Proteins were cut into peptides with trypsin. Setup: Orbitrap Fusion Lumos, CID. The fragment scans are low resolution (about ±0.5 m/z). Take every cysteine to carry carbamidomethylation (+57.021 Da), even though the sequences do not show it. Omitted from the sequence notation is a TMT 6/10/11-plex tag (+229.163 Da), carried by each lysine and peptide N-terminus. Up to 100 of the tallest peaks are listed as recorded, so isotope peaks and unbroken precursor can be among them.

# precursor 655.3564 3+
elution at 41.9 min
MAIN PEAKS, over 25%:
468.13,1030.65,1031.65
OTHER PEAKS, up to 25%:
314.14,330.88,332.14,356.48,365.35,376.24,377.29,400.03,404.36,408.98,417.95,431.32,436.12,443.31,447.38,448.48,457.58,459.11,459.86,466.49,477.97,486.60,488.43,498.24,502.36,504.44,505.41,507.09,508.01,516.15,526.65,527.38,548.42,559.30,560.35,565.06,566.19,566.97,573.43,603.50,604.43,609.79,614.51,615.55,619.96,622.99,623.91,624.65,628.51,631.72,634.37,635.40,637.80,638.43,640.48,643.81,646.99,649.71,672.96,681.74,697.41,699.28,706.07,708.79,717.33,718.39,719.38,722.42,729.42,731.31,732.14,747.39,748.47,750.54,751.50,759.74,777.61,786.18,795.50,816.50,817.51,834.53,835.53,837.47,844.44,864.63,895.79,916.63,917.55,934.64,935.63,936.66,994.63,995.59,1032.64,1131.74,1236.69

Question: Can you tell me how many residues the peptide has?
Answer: The peptide has 15 residues.

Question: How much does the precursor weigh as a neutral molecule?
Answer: The m/z less the proton mass (1.00728), all multiplied by 3, is 1963.047 Da.

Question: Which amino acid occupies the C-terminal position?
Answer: The residue is lysine (K).

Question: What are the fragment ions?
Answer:
504.44	y2
603.50	y3
934.64	y6
468.13	y6(2+)
566.19	y8(2+)
834.53	b7
466.49	b8(2+)
1030.65	b9
516.15	b9(2+)
731.31	b13(2+)
408.98	b7-H2O(2+)
507.09	b9-H2O(2+)
505.41	y2 iso1
604.43	y3 iso1
835.53	b7 iso1

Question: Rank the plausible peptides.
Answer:
  SAQGSSSPVPSM(+15.99)VQK	99%